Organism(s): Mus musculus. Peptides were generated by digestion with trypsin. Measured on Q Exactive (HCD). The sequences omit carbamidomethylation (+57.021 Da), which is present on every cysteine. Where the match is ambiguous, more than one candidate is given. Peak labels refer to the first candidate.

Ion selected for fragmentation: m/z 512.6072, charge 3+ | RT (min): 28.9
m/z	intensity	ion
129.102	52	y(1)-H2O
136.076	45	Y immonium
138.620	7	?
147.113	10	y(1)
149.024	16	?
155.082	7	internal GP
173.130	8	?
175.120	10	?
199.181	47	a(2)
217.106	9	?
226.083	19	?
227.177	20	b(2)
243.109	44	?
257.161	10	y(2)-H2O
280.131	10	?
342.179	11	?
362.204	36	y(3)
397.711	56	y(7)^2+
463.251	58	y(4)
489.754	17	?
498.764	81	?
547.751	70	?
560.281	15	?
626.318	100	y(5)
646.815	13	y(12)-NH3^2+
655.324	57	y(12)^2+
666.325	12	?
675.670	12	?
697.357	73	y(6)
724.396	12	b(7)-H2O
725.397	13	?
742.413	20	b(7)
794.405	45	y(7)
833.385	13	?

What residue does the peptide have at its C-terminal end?
Lysine, K.

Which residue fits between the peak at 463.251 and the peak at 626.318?
Here the gap is 163.067, a match for tyrosine (Y) with its residue mass of 163.063.

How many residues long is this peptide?
Residues: 14.

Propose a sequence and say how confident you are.
LLKTDNGPAYTSQK
Chance of being right: 0.99
Competing matches: none